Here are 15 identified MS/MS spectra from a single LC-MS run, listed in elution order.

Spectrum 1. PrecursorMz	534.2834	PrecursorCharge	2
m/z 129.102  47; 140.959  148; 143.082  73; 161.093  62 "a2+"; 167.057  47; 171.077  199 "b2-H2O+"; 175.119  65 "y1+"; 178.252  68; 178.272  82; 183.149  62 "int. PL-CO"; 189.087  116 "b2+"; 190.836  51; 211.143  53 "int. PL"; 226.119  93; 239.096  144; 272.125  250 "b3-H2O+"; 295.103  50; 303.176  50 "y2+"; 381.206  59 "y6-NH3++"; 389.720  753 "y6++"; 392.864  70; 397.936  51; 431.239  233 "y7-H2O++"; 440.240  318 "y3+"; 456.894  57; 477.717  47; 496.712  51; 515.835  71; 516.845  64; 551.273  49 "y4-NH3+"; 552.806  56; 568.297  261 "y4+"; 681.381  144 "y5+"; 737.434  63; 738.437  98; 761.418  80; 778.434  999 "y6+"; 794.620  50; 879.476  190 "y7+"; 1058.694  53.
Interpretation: STTPLQHQR (99%)
From protein: Mis18-binding protein 1 (MIS18BP1, Q6P0N0)
Protein's organism: Homo sapiens
Residues whose order the peaks leave open: S1-T2

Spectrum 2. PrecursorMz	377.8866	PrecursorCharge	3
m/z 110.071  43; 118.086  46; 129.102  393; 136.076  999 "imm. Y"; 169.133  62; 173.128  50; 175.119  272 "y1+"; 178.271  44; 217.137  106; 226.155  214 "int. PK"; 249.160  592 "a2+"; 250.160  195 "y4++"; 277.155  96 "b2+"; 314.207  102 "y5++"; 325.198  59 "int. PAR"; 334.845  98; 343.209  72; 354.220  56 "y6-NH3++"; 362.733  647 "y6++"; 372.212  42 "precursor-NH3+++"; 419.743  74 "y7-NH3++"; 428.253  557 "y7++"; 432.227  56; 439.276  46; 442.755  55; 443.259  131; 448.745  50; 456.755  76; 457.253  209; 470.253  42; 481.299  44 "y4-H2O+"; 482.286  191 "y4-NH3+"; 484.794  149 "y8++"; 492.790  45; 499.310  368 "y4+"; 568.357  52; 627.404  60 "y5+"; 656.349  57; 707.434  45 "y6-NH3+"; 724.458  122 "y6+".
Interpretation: YIMPKPARR (99%)
From protein: Integrator complex subunit 4 (INTS4, Q96HW7)
Protein's organism: Homo sapiens
Residues whose order the peaks leave open: P6-R8

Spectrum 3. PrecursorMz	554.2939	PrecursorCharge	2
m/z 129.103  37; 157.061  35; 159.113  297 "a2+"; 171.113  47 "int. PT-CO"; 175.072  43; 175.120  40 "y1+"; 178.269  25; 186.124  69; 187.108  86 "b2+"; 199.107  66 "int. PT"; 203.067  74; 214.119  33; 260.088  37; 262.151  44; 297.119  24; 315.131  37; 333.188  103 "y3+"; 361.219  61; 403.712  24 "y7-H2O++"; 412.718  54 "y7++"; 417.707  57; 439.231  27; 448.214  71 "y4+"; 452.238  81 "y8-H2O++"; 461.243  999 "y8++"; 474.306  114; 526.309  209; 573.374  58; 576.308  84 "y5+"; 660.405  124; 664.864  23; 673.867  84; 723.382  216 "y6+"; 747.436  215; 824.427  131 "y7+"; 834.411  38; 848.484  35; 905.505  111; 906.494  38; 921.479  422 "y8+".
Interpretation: SVPTFKDGTR (99%)
From protein: DNA replication factor Cdt1 (CDT1, Q9H211)
Protein's organism: Homo sapiens
Residues whose order the peaks leave open: S1-V2, G8-T9

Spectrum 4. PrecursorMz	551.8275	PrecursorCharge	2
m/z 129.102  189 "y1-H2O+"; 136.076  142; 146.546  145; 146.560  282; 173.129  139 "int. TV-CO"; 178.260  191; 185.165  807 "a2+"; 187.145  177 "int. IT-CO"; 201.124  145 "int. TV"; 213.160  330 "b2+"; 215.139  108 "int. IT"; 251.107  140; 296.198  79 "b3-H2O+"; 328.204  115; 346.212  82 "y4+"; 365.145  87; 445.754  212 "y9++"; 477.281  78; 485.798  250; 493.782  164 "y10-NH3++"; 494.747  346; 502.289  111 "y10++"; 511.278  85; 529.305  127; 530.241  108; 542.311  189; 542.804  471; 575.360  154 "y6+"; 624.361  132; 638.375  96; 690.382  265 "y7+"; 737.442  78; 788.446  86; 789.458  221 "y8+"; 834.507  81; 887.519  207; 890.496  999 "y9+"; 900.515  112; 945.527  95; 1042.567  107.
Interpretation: VITVDTKAAGK (99%)
From protein: Filamin-A (FLNA, P21333)
Protein's organism: Homo sapiens
Residues whose order the peaks leave open: T6-K7, A8-K11

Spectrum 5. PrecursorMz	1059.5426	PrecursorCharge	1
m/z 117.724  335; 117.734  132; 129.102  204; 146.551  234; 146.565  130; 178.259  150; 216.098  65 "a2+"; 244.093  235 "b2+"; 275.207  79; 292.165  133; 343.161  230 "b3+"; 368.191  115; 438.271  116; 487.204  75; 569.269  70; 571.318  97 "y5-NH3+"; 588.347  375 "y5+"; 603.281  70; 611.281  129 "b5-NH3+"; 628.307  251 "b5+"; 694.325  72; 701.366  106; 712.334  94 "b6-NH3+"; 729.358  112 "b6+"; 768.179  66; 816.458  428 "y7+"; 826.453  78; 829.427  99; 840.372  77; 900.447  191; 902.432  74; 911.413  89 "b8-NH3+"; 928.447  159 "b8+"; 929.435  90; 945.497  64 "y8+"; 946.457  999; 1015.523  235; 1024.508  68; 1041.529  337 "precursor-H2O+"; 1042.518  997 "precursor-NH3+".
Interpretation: NEVERTQAL (99%)
From protein: Rapamycin-insensitive companion of mTOR (RICTOR, Q6R327)
Protein's organism: Homo sapiens
Residues whose order the peaks leave open: Q7-A8

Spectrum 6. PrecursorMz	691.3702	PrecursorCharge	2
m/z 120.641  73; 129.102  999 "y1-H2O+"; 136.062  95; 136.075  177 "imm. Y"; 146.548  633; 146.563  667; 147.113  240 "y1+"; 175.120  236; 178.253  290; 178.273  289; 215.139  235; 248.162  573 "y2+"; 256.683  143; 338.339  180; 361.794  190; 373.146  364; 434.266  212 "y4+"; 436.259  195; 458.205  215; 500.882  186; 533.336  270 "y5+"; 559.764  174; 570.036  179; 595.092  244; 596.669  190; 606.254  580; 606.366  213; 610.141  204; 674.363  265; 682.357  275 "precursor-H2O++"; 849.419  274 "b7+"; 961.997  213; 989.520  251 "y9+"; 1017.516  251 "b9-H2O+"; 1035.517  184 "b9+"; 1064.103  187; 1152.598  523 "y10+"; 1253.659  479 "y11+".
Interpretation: KTYNNLDVSVTK (99%)
From protein: 5'-AMP-activated protein kinase subunit gamma-1 (PRKAG1, P54619)
Protein's organism: Homo sapiens
Residues whose order the peaks leave open: N4-D7

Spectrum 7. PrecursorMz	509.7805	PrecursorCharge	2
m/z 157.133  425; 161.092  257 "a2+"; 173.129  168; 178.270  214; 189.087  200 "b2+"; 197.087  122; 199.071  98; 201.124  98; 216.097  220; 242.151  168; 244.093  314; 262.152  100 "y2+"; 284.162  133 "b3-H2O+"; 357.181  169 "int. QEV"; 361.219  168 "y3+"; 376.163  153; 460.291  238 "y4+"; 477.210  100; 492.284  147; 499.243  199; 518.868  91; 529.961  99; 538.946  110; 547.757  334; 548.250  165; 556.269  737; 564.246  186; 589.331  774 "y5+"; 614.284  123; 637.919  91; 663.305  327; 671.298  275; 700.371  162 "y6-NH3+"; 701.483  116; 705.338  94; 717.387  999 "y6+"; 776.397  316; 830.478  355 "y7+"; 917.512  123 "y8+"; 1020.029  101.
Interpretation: TSIQEVVSR (99%)
From protein: MAP7 domain-containing protein 3 (MAP7D3, Q8IWC1)
Protein's organism: Homo sapiens
Residues whose order the peaks leave open: S8-R9

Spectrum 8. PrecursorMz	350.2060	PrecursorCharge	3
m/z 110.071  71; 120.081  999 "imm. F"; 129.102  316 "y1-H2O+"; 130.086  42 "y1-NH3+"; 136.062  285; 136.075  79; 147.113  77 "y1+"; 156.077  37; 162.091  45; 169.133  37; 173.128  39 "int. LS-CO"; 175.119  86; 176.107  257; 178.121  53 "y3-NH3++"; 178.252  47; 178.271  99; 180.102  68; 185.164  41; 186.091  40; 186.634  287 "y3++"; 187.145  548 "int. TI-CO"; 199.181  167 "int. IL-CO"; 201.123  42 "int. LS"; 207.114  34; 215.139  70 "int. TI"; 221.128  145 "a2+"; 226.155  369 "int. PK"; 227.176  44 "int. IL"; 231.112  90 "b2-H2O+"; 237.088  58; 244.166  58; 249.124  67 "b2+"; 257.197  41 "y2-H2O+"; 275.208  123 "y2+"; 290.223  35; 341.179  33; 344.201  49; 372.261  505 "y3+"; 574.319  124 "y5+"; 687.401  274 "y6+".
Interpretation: FTILSDPKK (99%)
From protein: DnaJ homolog subfamily C member 7 (DNAJC7, Q99615)
Protein's organism: Homo sapiens
Residues whose order the peaks leave open: F1-T2, S5-D6

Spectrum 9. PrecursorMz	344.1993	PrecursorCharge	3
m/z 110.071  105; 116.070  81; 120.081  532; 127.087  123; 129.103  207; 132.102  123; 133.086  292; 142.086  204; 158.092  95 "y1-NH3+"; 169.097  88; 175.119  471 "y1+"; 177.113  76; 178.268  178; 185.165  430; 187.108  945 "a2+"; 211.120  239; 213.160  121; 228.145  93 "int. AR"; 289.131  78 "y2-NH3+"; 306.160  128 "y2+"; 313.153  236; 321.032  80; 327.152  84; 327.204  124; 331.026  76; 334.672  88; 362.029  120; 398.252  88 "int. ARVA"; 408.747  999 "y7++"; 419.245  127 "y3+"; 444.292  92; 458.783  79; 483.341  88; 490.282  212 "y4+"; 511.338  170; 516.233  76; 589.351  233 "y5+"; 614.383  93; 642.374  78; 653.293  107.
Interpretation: DVARVALMR (99%)
From protein: ER degradation-enhancing alpha-mannosidase-like protein 2 (EDEM2, Q9BV94)
Protein's organism: Homo sapiens
Residues whose order the peaks leave open: D1-V2, A3-R4

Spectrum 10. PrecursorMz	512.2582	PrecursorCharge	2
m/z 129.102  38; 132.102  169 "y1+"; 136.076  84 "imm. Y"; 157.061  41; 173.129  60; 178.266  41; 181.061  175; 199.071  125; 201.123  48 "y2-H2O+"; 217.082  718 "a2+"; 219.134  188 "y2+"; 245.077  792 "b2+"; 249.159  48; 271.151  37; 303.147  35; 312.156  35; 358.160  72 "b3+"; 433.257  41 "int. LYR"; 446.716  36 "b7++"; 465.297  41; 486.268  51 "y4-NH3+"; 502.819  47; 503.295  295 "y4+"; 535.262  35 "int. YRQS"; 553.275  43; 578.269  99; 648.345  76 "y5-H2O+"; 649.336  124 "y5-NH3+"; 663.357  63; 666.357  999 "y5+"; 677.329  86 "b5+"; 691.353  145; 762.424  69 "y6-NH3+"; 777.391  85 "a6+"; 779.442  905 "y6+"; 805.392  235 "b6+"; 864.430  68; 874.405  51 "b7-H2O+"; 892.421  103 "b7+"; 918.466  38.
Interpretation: DELYRQSL (99%)
From protein: Induced myeloid leukemia cell differentiation protein Mcl-1 (MCL1, Q07820)
Protein's organism: Homo sapiens
Residues whose order the peaks leave open: D1-E2

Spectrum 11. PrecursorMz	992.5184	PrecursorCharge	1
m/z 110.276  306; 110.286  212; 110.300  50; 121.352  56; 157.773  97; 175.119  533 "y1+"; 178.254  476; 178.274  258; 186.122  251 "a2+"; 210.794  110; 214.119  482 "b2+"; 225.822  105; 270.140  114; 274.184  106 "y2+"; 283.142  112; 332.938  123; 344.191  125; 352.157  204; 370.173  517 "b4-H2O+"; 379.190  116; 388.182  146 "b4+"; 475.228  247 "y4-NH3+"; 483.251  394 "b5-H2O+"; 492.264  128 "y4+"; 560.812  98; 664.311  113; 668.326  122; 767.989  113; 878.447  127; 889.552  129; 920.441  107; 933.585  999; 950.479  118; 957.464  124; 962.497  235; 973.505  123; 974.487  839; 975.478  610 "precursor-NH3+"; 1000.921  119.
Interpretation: NVSSIMSVR (99%)
From protein: Carbonyl reductase [NADPH] 1 (CBR1, P16152)
Protein's organism: Homo sapiens
Residues whose order the peaks leave open: N1-V2, M6-S7

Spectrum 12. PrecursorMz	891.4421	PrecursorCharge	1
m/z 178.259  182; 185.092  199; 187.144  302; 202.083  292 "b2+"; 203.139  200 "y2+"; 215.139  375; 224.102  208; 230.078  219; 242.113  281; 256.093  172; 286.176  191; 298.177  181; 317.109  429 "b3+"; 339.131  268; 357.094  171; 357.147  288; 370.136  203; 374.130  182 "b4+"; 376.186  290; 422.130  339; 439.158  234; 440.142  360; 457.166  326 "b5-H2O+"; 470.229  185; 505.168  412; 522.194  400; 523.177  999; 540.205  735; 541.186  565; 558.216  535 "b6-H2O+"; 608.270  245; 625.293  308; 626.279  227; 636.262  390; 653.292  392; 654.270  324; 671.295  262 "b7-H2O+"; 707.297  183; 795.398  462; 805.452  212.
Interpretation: SNDGTTLAI (98%)
From protein: Mitotic checkpoint protein BUB3 (BUB3, O43684)
Protein's organism: Homo sapiens
Residues whose order the peaks leave open: S1-N2, T5-L7, A8-I9

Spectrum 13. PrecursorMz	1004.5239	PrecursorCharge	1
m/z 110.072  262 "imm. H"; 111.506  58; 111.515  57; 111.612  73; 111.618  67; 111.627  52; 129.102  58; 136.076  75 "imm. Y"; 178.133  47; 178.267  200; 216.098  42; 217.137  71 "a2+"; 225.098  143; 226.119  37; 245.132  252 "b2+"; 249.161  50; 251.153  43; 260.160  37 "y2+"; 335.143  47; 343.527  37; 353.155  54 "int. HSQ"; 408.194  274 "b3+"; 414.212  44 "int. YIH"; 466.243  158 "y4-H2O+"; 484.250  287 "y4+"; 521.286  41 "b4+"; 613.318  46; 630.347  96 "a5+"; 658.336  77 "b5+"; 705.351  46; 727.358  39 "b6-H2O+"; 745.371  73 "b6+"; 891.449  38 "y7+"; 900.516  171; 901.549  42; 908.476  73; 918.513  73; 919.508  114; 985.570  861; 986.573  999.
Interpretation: LMYIHSQL (99%)
From protein: Choline transporter-like protein 1 (SLC44A1, Q8WWI5)
Protein's organism: Homo sapiens
Residues whose order the peaks leave open: Q7-L8

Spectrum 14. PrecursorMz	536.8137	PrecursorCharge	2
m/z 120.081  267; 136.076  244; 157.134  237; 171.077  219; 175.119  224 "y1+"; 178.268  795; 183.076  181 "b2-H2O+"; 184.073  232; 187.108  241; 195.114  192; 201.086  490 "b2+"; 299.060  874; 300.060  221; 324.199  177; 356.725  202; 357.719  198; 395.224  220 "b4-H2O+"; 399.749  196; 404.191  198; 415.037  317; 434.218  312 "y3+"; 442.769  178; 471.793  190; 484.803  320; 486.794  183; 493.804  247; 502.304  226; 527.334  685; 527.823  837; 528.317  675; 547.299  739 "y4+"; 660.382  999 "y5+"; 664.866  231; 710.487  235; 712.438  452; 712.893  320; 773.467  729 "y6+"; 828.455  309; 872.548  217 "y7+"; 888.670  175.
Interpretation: EAVLLLMQR (99%)
From protein: Midasin (MDN1, Q9NU22)
Protein's organism: Homo sapiens
Residues whose order the peaks leave open: E1-A2, M7-Q8

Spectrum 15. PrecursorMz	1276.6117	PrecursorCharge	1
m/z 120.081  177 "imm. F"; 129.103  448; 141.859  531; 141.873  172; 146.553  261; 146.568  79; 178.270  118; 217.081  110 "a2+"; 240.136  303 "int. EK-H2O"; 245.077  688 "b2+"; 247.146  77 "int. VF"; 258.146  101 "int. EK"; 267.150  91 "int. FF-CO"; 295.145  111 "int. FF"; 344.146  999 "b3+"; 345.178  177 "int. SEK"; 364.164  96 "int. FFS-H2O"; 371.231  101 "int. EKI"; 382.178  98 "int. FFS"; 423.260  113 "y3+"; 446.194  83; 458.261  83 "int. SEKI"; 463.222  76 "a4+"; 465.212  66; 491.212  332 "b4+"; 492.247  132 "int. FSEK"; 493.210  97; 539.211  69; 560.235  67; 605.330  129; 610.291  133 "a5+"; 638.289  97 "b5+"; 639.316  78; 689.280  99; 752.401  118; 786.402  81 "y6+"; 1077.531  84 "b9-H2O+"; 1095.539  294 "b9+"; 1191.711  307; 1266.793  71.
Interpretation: DEVFFSEKIY (99%)
From protein: Proteasome subunit alpha type-4 (PSMA4, P25789)
Protein's organism: Homo sapiens
Residues whose order the peaks leave open: D1-E2, S6-E7, K8-I9

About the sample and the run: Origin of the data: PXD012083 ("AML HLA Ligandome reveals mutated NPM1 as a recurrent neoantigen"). Sample species: Homo sapiens. The study profiles HLA class I and class II (HLA-DR) ligandomes of primary acute myeloid leukemia tumor samples and two AML cell lines to look for endogenous neoantigens from recurrent shared mutations such as NPM1. Thirteen patient PBMC samples were each measured three times with complementary acquisition methods on an Orbitrap Elite, and the cell lines were measured on a Fusion Lumos. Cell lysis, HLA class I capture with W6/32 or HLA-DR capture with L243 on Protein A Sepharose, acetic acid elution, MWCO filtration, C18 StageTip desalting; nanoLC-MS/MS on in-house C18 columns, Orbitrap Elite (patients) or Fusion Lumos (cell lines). Recorded for this sample: clinical group: acute myeloid leukemia; extract: HLA-bound peptides (immunoprecipitation). Was there a digestion step? No, the peptides were measured without protease treatment. Which fragmentation method? HCD.